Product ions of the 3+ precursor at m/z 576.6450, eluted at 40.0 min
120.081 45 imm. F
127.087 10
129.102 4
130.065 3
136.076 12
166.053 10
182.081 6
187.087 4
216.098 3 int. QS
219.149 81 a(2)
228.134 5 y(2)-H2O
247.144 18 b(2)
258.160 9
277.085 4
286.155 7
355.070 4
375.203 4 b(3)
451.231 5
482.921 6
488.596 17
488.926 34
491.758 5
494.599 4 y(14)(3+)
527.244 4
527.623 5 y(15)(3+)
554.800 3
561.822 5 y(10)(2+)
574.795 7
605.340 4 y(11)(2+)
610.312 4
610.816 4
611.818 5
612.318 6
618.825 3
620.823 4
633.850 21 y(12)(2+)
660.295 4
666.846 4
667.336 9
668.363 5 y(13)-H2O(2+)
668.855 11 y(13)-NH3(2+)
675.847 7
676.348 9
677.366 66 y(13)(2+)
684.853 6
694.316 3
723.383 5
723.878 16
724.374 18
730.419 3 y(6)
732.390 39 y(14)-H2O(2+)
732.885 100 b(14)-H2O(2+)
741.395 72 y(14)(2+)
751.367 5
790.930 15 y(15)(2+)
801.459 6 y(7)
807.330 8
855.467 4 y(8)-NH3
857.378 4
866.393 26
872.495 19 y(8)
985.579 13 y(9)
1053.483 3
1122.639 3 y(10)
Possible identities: {"FVQSGSHLAAREKANL": "firm"}
Bonds covered: 10 of 15; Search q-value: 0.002; Taxon: Homo sapiens

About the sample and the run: The sample under study is from Homo sapiens. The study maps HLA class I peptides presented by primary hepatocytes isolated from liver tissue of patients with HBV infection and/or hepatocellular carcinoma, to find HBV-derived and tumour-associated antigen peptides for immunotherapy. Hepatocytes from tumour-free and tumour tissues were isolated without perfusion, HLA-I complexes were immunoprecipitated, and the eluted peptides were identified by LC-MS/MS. Sample conditions: extract: HLA-I bound peptides (immunoprecipitation). The samples were not digested with a protease. Instrument used: Orbitrap Fusion Lumos. Fragmentation used: HCD.